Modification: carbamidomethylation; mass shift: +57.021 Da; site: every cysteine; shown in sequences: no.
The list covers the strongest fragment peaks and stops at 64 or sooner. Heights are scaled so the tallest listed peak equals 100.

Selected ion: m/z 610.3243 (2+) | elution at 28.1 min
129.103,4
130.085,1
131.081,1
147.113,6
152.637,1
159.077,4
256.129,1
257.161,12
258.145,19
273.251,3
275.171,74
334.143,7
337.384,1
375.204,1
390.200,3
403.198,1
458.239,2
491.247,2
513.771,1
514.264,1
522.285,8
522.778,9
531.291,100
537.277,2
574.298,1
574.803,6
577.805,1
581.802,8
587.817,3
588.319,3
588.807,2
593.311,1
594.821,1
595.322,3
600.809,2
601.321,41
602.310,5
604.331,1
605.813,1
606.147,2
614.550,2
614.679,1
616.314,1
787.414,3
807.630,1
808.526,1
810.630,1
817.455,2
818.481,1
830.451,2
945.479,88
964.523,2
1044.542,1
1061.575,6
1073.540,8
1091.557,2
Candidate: ASPFGRLTDQK
Confidence: 0.99
Mods: none; Formula: C53H86N16O17; Monoisotopic mass: 1218.6357 Da; Mass error: -1.3 ppm; Share of listed intensity explained: 86%
Ions assigned:
129.103,4 (y1-H2O)
130.085,1 (y1-NH3)
131.081,1 (a2)
147.113,6 (y1)
152.637,1 (unassigned)
159.077,4 (b2)
256.129,1 (b3)
257.161,12 (y2-H2O)
258.145,19 (y2-NH3)
273.251,3 (unassigned)
275.171,74 (y2)
334.143,7 (unassigned)
337.384,1 (unassigned)
375.204,1 (a4)
390.200,3 (y3)
403.198,1 (b4)
458.239,2 (unassigned)
491.247,2 (y4)
513.771,1 (unassigned)
514.264,1 (unassigned)
522.285,8 (y9-H2O^2+)
522.778,9 (y9-NH3^2+)
531.291,100 (y9^2+)
537.277,2 (b10^2+)
574.298,1 (unassigned)
574.803,6 (y10^2+)
577.805,1 (unassigned)
581.802,8 (unassigned)
587.817,3 (unassigned)
588.319,3 (unassigned)
588.807,2 (unassigned)
593.311,1 (unassigned)
594.821,1 (unassigned)
595.322,3 (unassigned)
600.809,2 (unassigned)
601.321,41 (precursor-H2O^2+)
602.310,5 (unassigned)
604.331,1 (y5)
605.813,1 (unassigned)
606.147,2 (unassigned)
614.550,2 (unassigned)
614.679,1 (unassigned)
616.314,1 (unassigned)
787.414,3 (unassigned)
807.630,1 (unassigned)
808.526,1 (unassigned)
810.630,1 (unassigned)
817.455,2 (y7)
818.481,1 (unassigned)
830.451,2 (b8)
945.479,88 (b9)
964.523,2 (y8)
1044.542,1 (y9-NH3)
1061.575,6 (y9)
1073.540,8 (b10)
1091.557,2 (unassigned)

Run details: Recorded for this sample: run type: standard. Spectra were acquired by HCD fragmentation. Sample: chemically synthesised peptides.